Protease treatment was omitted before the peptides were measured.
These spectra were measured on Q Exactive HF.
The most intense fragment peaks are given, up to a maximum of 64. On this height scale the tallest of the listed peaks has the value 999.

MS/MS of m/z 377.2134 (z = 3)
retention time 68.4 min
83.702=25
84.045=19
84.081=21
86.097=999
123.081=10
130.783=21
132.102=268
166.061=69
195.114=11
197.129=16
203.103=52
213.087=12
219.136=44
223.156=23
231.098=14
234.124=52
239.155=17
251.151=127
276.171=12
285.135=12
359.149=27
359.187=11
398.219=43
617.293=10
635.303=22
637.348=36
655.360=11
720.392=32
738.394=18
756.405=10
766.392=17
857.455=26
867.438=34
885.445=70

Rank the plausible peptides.
IHFKETEIL
Est. probability: 99%
Could also be: n/a

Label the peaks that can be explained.
y1 132.10
b2 251.15
b3 398.22
b5 655.36
b6 756.41
b7 885.45
b5-H2O 637.35
b6-H2O 738.39
b7-H2O 867.44
a2 223.16
a7 857.46
internal ET-CO 203.10
internal ET-H2O 213.09
internal ET 231.10
internal FK 276.17
internal HF 285.14
imm E-H2O 84.05
imm K-NH3 84.08
imm L/I 86.10

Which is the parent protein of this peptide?
Microtubule-actin cross-linking factor 1, isoforms 1/2/3/4/5 (MACF1, Q9UPN3), residues 357 to 365.